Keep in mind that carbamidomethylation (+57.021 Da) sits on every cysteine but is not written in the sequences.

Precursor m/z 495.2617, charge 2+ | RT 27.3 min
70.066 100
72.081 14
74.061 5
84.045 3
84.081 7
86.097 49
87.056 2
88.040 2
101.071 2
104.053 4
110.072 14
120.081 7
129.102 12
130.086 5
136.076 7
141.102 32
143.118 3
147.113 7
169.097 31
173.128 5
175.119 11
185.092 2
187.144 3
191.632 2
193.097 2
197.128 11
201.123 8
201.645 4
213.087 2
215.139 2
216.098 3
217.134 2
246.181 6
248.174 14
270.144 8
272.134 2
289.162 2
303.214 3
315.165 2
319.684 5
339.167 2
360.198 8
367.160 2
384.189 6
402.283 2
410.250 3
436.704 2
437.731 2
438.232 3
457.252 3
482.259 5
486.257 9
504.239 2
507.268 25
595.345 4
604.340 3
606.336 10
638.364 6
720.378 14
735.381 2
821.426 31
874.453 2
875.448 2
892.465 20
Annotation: 175.119 is y1, 289.162 is y2, 360.198 is y3, 507.268 is y4, 606.336 is y5, 720.378 is y6, 821.426 is y7, 892.465 is y8, 169.097 is b2, 270.144 is b3, 384.189 is b4, 272.134 is y2-NH3, 874.453 is y8-H2O, 437.731 is y8-H2O++, 367.160 is b4-NH3, 141.102 is a2, 486.257 is precursor-H2O++, 216.098 is int. TN, 315.165 is int. TNV, 70.066 is imm P, 72.081 is imm V, 74.061 is imm T, 87.056 is imm N, 120.081 is imm F
Putative peptide: PATNVFANR, 99%
Mods: none
Calculated monoisotopic mass: 988.5090 Da
Precursor error: -0.2 ppm
Backbone bonds with an ion: 8 of 8
Protein: Phosphoserine phosphatase (PSPH, P78330)
Neutral mass: 988.509 Da
Residues whose order the peaks leave open: none

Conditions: This sample is of Homo sapiens origin. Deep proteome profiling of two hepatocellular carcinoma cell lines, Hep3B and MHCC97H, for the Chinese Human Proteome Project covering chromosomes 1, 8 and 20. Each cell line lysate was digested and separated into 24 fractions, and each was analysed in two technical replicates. Sample details: run type: fraction series; strain: Hep3B; material: cells; health: hepatocellular carcinoma; method: Q Exactive, data-dependent LC-MS/MS; fraction: fraction 10. The fragments were produced by HCD.